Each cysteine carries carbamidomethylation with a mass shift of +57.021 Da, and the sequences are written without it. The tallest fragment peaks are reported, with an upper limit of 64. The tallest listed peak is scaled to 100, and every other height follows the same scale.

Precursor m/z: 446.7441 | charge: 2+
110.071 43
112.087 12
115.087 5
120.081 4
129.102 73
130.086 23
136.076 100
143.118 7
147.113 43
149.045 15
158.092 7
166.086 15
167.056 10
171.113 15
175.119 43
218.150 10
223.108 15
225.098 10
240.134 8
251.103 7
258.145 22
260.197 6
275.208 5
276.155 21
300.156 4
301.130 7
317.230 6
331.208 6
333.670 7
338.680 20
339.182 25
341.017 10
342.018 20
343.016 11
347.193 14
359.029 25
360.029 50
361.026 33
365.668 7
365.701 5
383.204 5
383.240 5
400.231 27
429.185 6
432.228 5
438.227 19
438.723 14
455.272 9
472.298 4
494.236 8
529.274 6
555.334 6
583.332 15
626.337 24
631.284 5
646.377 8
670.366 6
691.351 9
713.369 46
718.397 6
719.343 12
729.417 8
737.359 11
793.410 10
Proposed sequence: VM[Oxidation]EELKK (90%)
Formula: C38H69N9O13S
Calculated mass: 891.4736 Da
Explained intensity: 18%
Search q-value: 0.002
Order not fixed by the main ion series: E3-L5
Marked peaks:
110.071 43 n/a
112.087 12 n/a
115.087 5 n/a
120.081 4 n/a
129.102 73 y1-H2O
130.086 23 y1-NH3
136.076 100 n/a
143.118 7 n/a
147.113 43 y1
149.045 15 n/a
158.092 7 n/a
166.086 15 n/a
167.056 10 n/a
171.113 15 n/a
175.119 43 n/a
218.150 10 n/a
223.108 15 n/a
225.098 10 n/a
240.134 8 n/a
251.103 7 n/a
258.145 22 n/a
260.197 6 n/a
275.208 5 y2
276.155 21 n/a
300.156 4 n/a
301.130 7 n/a
317.230 6 n/a
331.208 6 n/a
333.670 7 n/a
338.680 20 n/a
339.182 25 n/a
341.017 10 n/a
342.018 20 n/a
343.016 11 n/a
347.193 14 n/a
359.029 25 n/a
360.029 50 n/a
361.026 33 n/a
365.668 7 n/a
365.701 5 n/a
383.204 5 n/a
383.240 5 n/a
400.231 27 n/a
429.185 6 n/a
432.228 5 n/a
438.227 19 parent-NH3++
438.723 14 n/a
455.272 9 n/a
472.298 4 n/a
494.236 8 n/a
529.274 6 n/a
555.334 6 n/a
583.332 15 n/a
626.337 24 n/a
631.284 5 n/a
646.377 8 y5
670.366 6 n/a
691.351 9 n/a
713.369 46 n/a
718.397 6 n/a
719.343 12 n/a
729.417 8 y6-CH4SO
737.359 11 n/a
793.410 10 y6

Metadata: The protease used was trypsin. Mass spectrometer: Orbitrap Exploris 480. Fragmentation method: HCD.